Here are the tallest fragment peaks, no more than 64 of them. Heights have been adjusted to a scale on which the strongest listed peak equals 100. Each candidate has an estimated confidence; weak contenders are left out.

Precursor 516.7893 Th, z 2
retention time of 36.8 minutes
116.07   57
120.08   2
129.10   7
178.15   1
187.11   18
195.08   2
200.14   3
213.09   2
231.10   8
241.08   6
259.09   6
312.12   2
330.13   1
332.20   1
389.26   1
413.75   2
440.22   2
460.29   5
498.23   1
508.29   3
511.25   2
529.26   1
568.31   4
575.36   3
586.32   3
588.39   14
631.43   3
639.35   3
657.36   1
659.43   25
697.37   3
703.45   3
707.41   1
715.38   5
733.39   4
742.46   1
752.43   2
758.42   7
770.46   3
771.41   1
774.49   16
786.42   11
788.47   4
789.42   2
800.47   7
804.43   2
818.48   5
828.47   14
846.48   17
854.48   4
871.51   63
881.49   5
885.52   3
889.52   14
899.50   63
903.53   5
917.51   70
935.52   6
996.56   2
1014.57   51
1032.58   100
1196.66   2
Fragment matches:
  116.07 y1+
  187.11 y2+
  575.36 y5+
  703.45 y6+
  774.49 y7+
  903.53 y8+
  259.09 b2+
  330.13 b3+
  586.32 b5+
  733.39 b6+
  846.48 b7+
  917.51 b8+
  885.52 y8-H2O+
  241.08 b2-H2O+
  312.12 b3-H2O+
  440.22 b4-H2O+
  568.31 b5-H2O+
  715.38 b6-H2O+
  828.47 b7-H2O+
  899.50 b8-H2O+
  231.10 a2+
  818.48 a7+
  889.52 a8+
  1032.58 prec+
  200.14 AK internal
  332.20 FLA internal
  389.26 KFL internal
  460.29 KFLA internal
  120.08 Imm-F
Peptide call: EEAKKFLAP, 99%
Calculated mass: 1031.5651 Da; Intensity explained: 64%; Cleavages seen: 8 of 8; Source protein: X-ray repair cross-complementing protein 5 (XRCC5, P13010); Measured neutral mass: 1031.564 Da

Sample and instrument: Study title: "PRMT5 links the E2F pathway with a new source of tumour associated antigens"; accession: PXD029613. The sample was taken from Homo sapiens. The sample: strain: HCT116; material: colon cancer cells. Data were acquired on peptides that had not been treated with a protease. Spectra from Orbitrap Fusion Lumos.